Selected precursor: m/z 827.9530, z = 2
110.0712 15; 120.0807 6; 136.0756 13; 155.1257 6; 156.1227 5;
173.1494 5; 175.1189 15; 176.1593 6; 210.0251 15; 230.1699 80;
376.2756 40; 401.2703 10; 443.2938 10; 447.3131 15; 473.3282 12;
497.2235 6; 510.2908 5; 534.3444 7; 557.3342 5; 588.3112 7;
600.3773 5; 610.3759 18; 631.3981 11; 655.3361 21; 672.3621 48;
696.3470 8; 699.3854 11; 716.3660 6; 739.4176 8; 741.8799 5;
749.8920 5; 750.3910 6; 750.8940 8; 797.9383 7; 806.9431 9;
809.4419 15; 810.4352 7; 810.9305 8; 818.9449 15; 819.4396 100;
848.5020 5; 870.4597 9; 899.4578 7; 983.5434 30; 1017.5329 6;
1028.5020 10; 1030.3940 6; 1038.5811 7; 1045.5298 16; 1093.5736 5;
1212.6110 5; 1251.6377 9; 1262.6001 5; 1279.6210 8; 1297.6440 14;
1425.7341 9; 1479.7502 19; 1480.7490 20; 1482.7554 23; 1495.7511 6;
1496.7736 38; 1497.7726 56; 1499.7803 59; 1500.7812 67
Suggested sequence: [TMT6plex]-GRNDLMEYAK[TMT6plex], 0.99
PTMs: a TMT 6/10/11-plex tag on the N-terminus and a TMT 6/10/11-plex tag on K10
Elemental formula: C66[13C]8H121N17[15N]2O21S
Intensity explained: 46%
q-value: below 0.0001
Species: Mus musculus
Precursor neutral mass: 1653.891 Da
Fragment ions: 136.0756 is immonium Y, 230.1699 is cleaved tag, 376.2756 is y1, 443.2938 is b2, 447.3131 is y2, 557.3342 is b3, 610.3759 is y3, 655.3361 is b4-NH3, 672.3621 is b4, 739.4176 is y4, 818.9449 is precursor-H2O²⁺, 819.4396 is precursor-NH3²⁺, 870.4597 is y5, 899.4578 is b6-NH3, 983.5434 is y6, 1017.5329 is a7, 1028.5020 is b7-NH3, 1045.5298 is b7, 1212.6110 is y8, 1251.6377 is a9, 1262.6001 is b9-NH3, 1279.6210 is b9

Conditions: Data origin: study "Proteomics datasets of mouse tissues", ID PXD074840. Derived from Mus musculus. Sample details: strain: C57BL/6N; sex: male and female mixed in TMT set. Proteins were cut into peptides with trypsin. Instrument: Orbitrap Exploris 240, HCD.